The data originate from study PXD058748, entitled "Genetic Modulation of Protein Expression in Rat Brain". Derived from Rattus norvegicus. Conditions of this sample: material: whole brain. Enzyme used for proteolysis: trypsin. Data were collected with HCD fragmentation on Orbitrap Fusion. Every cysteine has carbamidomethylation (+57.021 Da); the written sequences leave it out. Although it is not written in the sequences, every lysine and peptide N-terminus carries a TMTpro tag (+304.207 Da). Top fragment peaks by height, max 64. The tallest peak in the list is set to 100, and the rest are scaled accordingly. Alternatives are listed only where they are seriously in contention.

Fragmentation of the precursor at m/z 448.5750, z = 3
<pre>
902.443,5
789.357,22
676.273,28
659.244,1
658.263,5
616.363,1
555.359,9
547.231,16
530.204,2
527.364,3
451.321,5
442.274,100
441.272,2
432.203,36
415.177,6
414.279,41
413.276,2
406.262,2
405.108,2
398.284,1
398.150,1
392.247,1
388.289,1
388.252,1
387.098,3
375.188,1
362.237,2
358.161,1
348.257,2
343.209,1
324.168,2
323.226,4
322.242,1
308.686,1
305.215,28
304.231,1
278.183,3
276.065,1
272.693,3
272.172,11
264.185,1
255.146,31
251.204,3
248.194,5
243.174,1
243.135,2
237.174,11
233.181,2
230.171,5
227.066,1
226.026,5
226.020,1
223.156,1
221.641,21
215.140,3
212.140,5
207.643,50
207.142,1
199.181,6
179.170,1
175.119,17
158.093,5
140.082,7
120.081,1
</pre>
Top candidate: HIIEDCPR
Certainty: very high
Competing matches: nothing close
Mods: only the fixed ones
Elemental formula: C51[13C]7H95N15[15N]2O17S
Calculated monoisotopic mass: 1342.6988 Da
Error: +3.2 ppm
Explained intensity: 73%
Source protein: TNF receptor-associated factor 6 (Traf6, B5DF45)
Position in protein: 177-184
Measured neutral mass: 1342.703 Da
Order taken from the database: none
Fragment matches: 158.093 -> y1-NH3 | 175.119 -> y1 | 215.140 -> int. IE-CO | 221.641 -> b1 2+ | 243.135 -> int. IE | 255.146 -> y2-NH3 | 272.172 -> y2 | 276.065 -> int. DC | 278.183 -> b2 2+ | 305.215 -> intact tag | 358.161 -> int. IED | 387.098 -> int. EDC-H2O | 405.108 -> int. EDC | 414.279 -> a1 | 415.177 -> y3-NH3 | 432.203 -> y3 | 442.274 -> b1 | 527.364 -> a2 | 530.204 -> y4-NH3 | 547.231 -> y4 | 555.359 -> b2 | 658.263 -> y5-H2O | 659.244 -> y5-NH3 | 676.273 -> y5 | 789.357 -> y6 | 902.443 -> y7